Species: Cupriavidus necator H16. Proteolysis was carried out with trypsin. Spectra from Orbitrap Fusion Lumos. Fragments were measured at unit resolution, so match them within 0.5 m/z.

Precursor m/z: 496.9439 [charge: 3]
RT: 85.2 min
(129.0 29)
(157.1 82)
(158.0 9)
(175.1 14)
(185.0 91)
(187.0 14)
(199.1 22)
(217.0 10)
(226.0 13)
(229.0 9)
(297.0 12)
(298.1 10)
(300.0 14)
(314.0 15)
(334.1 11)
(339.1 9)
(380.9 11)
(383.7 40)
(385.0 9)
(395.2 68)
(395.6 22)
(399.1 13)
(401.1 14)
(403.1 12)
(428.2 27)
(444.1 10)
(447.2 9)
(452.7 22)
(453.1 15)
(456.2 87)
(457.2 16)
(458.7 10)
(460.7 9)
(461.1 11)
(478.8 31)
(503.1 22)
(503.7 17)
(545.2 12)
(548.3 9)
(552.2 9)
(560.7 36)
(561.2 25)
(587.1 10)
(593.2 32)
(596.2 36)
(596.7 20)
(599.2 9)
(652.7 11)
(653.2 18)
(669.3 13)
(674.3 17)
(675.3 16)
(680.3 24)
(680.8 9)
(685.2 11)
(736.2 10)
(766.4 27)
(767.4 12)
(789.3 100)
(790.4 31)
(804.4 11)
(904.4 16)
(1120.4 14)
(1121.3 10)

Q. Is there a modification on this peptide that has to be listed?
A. No, nothing to report.

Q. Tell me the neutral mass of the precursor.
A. 1487.810 Da, from (m/z − 1.00728) × 3.

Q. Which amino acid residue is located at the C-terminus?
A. Arginine, i.e. R.

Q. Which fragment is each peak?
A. 175.1 y1, 456.2 y4, 593.2 y5, 789.3 y7, 395.2 y7^2+, 904.4 y8, 452.7 y8^2+, 503.1 y9^2+, 1120.4 y10, 560.7 y10^2+, 596.2 y11^2+, 653.2 y12^2+, 185.0 b2, 399.1 b8^2+, 674.3 y6-H2O, 157.1 a2 or y1-H2O, 229.0 y2-NH3 or y4^2+, 457.2 y4 isotope, 790.4 y7 isotope, 1121.3 y10 isotope

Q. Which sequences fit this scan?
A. LALADTDPVHPLAR
Assignment confidence: very high

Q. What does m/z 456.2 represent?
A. Identity of m/z 456.2: y4 - the last 4 residues (PLAR), charge 1+.

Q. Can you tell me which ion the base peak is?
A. The ion at m/z 789.3 is y7, corresponding to the last 7 residues (PVHPLAR), charge 1+.